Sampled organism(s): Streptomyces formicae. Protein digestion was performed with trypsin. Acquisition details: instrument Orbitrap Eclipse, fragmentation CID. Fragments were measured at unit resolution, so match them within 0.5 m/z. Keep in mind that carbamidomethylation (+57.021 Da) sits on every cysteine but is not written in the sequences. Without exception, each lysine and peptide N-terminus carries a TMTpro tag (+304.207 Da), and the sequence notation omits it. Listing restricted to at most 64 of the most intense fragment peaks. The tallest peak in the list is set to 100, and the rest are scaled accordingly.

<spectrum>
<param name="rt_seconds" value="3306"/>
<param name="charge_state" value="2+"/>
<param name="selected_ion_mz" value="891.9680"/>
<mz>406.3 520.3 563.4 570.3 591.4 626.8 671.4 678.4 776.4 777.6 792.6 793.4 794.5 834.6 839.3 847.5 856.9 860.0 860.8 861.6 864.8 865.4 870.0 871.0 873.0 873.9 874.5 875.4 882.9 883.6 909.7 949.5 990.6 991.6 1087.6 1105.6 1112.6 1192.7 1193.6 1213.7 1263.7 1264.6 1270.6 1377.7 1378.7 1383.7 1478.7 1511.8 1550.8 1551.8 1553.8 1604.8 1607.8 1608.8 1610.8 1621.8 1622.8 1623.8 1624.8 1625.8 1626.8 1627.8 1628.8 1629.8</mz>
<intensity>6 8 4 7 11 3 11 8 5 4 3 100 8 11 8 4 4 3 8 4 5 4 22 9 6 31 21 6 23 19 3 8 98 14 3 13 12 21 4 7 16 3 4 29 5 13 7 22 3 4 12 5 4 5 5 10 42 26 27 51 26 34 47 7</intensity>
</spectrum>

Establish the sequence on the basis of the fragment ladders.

Converting the precursor at m/z 891.9680 (2+) to neutral mass gives 1781.921 Da.

Take water plus a proton (19.018) as the start and read the y series from the C-terminus:
y ion 570.3: +551.3 = residues left unassigned
y ion 671.4: +101.1 = T
y ion 834.6: +163.2 = Y
y ion 990.6: +156.0 = possibly R, or G + V
y ion 1105.6: +115.0 = D
y ion 1192.7: +87.1 = S
y ion 1263.7: +71.0 = A
y ion 1377.7: +114.0 = N
Taking the last y ion from MH+ leaves 405.2 = T with the terminal +304.21

In the b series, reading runs from the N-terminus and begins at a proton (1.007):
b1 406.3: +405.3 = T with the terminal +304.21
b2 520.3: +114.0 = N
b3 591.4: +71.1 = A
b4 678.4: +87.0 = S
b5 793.4: +115.0 = D
b ion 949.5: +156.1 = possibly R, or G + V
b ion 1112.6: +163.1 = Y
b ion 1213.7: +101.1 = T
b ion 1270.6: +56.9 = G
b ion 1383.7: +113.1 = L/I
b ion 1511.8: +128.1 = Q
b ion 1608.8: +97.0 = P
From the end of the b ladder to the whole peptide (MH+, less water): 156.1 = R

These steps get as far as TNASD<156.1>YTGLQPR, leaving the gaps open. L stands for leucine or isoleucine, which have the same mass.

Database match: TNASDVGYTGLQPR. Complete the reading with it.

156.1 Da is VG, whose residues add up to 156.090.
Total: 1781.923 Da calculated, 1781.921 Da from the precursor.

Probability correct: 99%
Fragment matches:
y(5): 570.3
y(6): 671.4
y(7): 834.6
y(9): 990.6
y(10): 1105.6
y(11): 1192.7
y(12): 1263.7
y(13): 1377.7
b(1): 406.3
b(2): 520.3
b(3): 591.4
b(4): 678.4
b(5): 793.4
b(7): 949.5
b(8): 1112.6
b(9): 1213.7
b(10): 1270.6
b(11): 1383.7
b(12): 1511.8
b(13): 1608.8
y(10)-H2O: 1087.6
b(5)-NH3: 776.4
b(6)-H2O: 874.5
a(3): 563.4
precursor-H2O++: 882.9
b(5) M+1: 794.5
y(9) M+1: 991.6
y(11) M+1: 1193.6
y(12) M+1: 1264.6
y(13) M+1: 1378.7